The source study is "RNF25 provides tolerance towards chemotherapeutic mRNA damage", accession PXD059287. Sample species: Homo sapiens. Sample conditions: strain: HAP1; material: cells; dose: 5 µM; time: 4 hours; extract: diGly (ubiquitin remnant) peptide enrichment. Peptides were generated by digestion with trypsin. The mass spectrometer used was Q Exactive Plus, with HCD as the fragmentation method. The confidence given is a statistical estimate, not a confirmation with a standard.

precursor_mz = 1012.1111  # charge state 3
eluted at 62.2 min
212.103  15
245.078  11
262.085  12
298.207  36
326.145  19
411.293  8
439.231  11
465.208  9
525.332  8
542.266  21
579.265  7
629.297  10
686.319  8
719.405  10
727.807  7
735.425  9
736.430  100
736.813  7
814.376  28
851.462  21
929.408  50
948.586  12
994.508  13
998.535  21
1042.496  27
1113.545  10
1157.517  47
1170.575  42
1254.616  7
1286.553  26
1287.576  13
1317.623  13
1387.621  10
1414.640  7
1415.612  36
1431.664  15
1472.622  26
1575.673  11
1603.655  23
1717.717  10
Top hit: TR[+6.0201]YDSGQDLDEEGMNM[+15.9949]GDFDPNNIFK[+4.0251]
Estimated probability: 99%
PTMs: a heavy SILAC label on R2, oxidation on M16 and a SILAC label on K26; Molecular formula: C120[13C]6H182[2H]4N34O49S2; Matched intensity: 92%; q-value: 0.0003; From protein: DnaJ homolog subfamily C member 7 (DNAJC7, Q99615); Residues: 445-470
Identified fragments:
int. PN: 212.103
int. DE: 245.078
int. NM[+15.9949]: 262.085
y2: 298.207
int. PNN: 326.145
y3: 411.293
int. PNNI: 439.231
b8^2: 465.208
y4: 525.332
b4: 542.266
b10^2: 579.265
b5: 629.297
b6: 686.319
y6-NH3: 719.405
b13-H2O^2: 727.807
y6: 736.430
b13^2: 736.813
b7: 814.376
y7: 851.462
b8: 929.408
y8: 998.535
b9: 1042.496
y9: 1113.545
b10: 1157.517
y10: 1170.575
b11: 1286.553
y11: 1317.623
y12-NH3: 1414.640
b12: 1415.612
y12: 1431.664
b13: 1472.622
a14: 1575.673
b14: 1603.655
b15: 1717.717